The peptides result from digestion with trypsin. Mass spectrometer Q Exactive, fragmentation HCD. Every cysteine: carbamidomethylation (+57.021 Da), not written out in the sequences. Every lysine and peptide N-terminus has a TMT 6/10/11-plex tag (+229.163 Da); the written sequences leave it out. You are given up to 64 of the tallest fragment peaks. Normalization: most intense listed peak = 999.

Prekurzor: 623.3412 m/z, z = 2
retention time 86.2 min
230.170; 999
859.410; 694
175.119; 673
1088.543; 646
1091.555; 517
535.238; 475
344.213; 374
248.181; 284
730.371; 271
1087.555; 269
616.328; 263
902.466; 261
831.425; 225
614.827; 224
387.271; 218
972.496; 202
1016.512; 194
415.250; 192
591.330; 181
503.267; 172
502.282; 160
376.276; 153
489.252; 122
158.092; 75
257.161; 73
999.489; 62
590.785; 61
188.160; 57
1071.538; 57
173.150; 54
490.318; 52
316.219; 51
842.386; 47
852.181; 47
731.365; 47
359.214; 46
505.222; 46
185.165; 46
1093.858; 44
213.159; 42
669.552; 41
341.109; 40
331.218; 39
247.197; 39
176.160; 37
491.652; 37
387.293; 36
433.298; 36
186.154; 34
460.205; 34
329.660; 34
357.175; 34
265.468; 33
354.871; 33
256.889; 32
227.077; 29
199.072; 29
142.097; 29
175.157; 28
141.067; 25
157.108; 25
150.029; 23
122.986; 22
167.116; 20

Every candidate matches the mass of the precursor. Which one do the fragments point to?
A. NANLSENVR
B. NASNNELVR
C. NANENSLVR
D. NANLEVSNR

B, i.e. NASNNELVR.

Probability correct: 99%
Marked peaks:
* 175.119 = y(1)
* 387.271 = y(3)
* 831.425 = y(7)
* 902.466 = y(8)
* 344.213 = b(1)
* 415.250 = b(2)
* 502.282 = b(3)
* 616.328 = b(4)
* 730.371 = b(5)
* 859.410 = b(6)
* 972.496 = b(7)
* 157.108 = y(1)-H2O
* 158.092 = y(1)-NH3
* 257.161 = y(2)-NH3
* 842.386 = b(6)-NH3
* 316.219 = a(1)
* 614.827 = parent-NH3++
* 185.165 = internal LV-CO
* 213.159 = internal LV
* 357.175 = internal NEL
* 230.170 = intact tag